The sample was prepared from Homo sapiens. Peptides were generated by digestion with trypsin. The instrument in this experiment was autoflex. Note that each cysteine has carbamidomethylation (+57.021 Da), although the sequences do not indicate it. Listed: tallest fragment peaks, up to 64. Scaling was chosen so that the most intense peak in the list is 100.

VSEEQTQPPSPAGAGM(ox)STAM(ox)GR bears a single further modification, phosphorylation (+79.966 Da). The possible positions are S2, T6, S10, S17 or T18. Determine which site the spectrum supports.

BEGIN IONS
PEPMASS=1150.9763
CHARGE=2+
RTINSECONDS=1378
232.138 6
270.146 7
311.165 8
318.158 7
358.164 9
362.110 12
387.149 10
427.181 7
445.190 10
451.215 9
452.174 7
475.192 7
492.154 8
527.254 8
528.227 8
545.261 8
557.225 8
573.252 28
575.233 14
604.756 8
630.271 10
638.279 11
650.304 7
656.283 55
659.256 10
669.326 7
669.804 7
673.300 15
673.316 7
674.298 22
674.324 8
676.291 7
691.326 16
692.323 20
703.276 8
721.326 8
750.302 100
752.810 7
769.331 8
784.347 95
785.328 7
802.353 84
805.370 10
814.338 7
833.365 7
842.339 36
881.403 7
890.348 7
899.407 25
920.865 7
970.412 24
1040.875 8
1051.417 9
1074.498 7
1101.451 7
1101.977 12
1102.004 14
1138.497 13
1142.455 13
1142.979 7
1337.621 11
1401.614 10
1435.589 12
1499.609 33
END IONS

When tested against y15++ at 750.302, b7 at 802.353 and b8 at 899.407, the placement at S10 holds and the placement at T6 does not. y8 at 842.339, y10 at 970.412 and y12 at 1138.497: consistent with S10, not with S17. Ion evidence (b5 at 573.252, y15++ at 750.302 and b7 at 802.353) fits S10, not S2. Position of the modification: S10. Written out: VSEEQTQPPS(ph)PAGAGM(ox)STAM(ox)GR.

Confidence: very strong, 99%
Marked peaks:
ion	m/z
y2	232.138
y7	785.328
y8	842.339
y10	970.412
y12	1138.497
y15	1499.609
y15++	750.302
y16++	814.338
y21++	1101.451
b4	445.190
b5	573.252
b6	674.298
b7	802.353
b8	899.407
y7-CH4SO	721.326
y12-CH4SO	1074.498
y15-H3PO4	1401.614
b4-H2O	427.181
b6-H2O	656.283
b7-H2O	784.347
b8-H2O	881.403
p-H3PO4++	1102.004
p-NH3++	1142.455
internal-PPS(ph)	362.110
internal-EEQ	387.149